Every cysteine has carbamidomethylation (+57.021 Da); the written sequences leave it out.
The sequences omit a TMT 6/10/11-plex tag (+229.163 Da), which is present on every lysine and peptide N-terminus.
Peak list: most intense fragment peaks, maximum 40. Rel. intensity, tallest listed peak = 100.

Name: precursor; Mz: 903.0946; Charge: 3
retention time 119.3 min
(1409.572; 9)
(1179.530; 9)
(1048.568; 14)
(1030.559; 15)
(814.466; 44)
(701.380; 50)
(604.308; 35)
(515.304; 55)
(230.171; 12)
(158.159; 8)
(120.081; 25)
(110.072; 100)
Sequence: AVDWIFSHLDDLESMDVSEGGR - fairly high
Mods: only the fixed ones
Chemical formula: C115[13C]4H180N29[15N]O40S
Matched intensity: 98%
Protein match: Ubiquitin carboxyl-terminal hydrolase (usp5, Q1MT86)
Measured neutral mass: 2706.262 Da
Matched peaks: 110.07 = imm H | 120.08 = imm F | 230.17 = tag ion | 515.30 = b3 | 604.31 = y6 | 701.38 = b4 | 814.47 = b5 | 1030.56 = b7-H2O | 1048.57 = b7 | 1179.53 = y11 | 1409.57 = y13

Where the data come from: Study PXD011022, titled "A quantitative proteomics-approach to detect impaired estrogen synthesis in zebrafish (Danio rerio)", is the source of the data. Material from Danio rerio was analysed. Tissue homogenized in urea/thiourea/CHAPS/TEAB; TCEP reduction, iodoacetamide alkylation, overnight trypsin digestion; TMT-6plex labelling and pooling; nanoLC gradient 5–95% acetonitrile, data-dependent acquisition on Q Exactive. Conditions of this sample: material: testis; time: 21 days exposure. Enzyme: trypsin. Data were collected on Q Exactive.